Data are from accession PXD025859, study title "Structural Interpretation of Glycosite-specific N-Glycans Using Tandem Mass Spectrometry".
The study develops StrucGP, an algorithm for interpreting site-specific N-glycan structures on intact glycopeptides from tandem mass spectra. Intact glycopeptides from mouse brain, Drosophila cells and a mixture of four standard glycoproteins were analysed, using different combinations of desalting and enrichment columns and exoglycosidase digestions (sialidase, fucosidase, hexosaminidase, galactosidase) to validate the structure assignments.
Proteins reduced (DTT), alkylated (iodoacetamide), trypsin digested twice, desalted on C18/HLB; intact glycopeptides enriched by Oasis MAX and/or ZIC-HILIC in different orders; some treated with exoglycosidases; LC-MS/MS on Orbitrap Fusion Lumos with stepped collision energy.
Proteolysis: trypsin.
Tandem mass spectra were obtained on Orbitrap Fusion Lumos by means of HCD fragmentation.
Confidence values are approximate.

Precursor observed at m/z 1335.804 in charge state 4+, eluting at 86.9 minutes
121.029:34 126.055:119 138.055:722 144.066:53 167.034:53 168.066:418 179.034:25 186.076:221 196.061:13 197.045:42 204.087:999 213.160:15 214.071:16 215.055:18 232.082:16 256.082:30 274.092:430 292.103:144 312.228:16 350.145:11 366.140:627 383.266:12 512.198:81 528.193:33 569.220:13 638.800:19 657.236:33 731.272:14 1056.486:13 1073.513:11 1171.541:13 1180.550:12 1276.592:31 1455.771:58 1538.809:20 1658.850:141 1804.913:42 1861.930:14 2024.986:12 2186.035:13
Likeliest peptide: VLVAPPSEEANTTK carrying about 3883 Da of N-glycan of unsettled composition, taking the precursor as the M+1 isotope peak
P(correct): 90%
Measured neutral mass: 5339.187 Da
Labelled peaks: {"1073.513": "y10", "213.160": "b2", "312.228": "b3", "383.266": "b4", "1056.486": "y10-NH3", "138.055": "oxonium HexNAc fragment", "144.066": "oxonium HexNAc fragment", "168.066": "oxonium HexNAc-2H2O", "186.076": "oxonium HexNAc-H2O", "204.087": "oxonium HexNAc", "274.092": "oxonium NeuAc-H2O", "292.103": "oxonium NeuAc", "366.140": "oxonium HexHexNAc", "512.198": "oxonium HexHexNAcFuc", "528.193": "oxonium Hex2HexNAc", "657.236": "oxonium HexHexNAcNeuAc", "1455.771": "Y0", "1658.850": "Y1", "1804.913": "Y1+Fuc", "1861.930": "Y2", "2186.035": "Y4"}